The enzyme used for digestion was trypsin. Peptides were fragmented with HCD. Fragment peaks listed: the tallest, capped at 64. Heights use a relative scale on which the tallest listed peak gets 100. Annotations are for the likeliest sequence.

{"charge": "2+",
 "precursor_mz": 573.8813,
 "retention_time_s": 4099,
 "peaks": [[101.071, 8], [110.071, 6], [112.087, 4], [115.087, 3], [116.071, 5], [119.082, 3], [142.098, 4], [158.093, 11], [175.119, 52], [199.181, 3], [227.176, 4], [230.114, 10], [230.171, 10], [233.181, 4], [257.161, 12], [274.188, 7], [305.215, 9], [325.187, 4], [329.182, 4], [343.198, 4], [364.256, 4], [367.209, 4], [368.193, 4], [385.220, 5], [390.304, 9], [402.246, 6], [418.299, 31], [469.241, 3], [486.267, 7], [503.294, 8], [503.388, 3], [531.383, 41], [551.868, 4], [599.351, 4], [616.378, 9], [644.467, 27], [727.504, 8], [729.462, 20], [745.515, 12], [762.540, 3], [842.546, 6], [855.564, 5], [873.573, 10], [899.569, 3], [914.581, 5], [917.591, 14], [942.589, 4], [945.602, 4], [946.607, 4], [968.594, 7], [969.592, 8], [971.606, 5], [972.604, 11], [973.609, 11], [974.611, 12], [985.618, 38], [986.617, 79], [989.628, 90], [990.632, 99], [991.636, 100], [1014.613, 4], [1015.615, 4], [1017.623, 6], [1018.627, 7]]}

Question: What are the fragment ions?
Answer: y1 175.119; y2 274.188; y3 402.246; y4 503.294; y5 616.378; y6 729.462; b1 418.299; b2 531.383; b3 644.467; b4 745.515; b5 873.573; y1-NH3 158.093; y2-NH3 257.161; y3-NH3 385.220; y4-NH3 486.267; y5-NH3 599.351; b4-H2O 727.504; b5-H2O 855.564; a1 390.304; a2 503.388; internal ITQ-H2O 325.187; internal TQV 329.182; internal ITQ 343.198; Imm-Q 101.071; Imm-R-NH3 112.087; whole tag 305.215

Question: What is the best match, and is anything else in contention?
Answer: (tmtpro)-LIITQVR [90%]; else (tmtpro)-LLLTQVR [10%]

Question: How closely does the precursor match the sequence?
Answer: theoretical_mz=573.8801; error=+2.1 ppm.